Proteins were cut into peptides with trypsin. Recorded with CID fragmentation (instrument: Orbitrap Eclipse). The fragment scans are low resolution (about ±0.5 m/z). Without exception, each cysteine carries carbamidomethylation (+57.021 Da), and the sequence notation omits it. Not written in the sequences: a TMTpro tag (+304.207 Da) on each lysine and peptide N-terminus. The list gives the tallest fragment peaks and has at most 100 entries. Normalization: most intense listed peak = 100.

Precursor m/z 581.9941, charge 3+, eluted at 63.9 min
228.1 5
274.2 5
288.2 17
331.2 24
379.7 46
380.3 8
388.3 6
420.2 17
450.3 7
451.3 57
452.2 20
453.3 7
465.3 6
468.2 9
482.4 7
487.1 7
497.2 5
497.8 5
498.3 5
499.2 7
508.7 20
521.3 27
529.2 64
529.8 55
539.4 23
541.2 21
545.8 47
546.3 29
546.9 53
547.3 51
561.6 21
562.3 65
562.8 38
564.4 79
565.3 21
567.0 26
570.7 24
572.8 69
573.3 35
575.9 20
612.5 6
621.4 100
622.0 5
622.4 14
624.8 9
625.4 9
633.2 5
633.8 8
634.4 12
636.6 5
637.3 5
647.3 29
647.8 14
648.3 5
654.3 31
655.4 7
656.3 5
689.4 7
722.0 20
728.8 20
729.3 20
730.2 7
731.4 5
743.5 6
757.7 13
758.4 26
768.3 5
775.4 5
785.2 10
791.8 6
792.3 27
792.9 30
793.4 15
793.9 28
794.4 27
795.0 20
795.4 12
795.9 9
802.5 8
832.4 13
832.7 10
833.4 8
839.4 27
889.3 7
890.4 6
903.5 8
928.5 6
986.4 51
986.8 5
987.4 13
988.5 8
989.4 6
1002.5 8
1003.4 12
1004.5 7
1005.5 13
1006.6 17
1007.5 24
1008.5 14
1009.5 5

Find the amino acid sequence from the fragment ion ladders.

The precursor ion (m/z 581.9941, charge 3+) has a neutral mass of 1742.960 Da.

The y ions, taken from the C-terminus, build up from water plus a proton (19.018):
y1 451.3: +432.3 = K(+304.21)
y2 564.4: +113.1 = L/I
y3 621.4: +57.0 = G
y4 758.4: +137.0 = H
How far from the last y ion to MH+? 985.6 = unidentified residues

In the b series, reading runs from the N-terminus and begins at a proton (1.007):
b1 468.2: +467.2 = Y with the terminal +304.21
b2 539.4: +71.2 = A
b3 654.3: +114.9 = D
b4 768.3: +114.0 = N
b5 839.4: +71.1 = A
b6 986.4: +147.0 = F

It matches YADNAFHGLK, which is 1742.960 Da by calculation. The masses do not tell L from I, so that choice is not read from the ladders.

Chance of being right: 99%
Matched peaks:
379.7,y4²⁺
420.2,b5²⁺
451.3,y1
452.2,y1 isotope
468.2,b1
521.3,b2-H2O
539.4,b2
545.8,y7²⁺
562.3,b7²⁺
564.4,y2
565.3,y2 isotope
621.4,y3
647.3,b9²⁺
654.3,b3
655.4,b3 isotope
758.4,y4
768.3,b4
839.4,b5
986.4,b6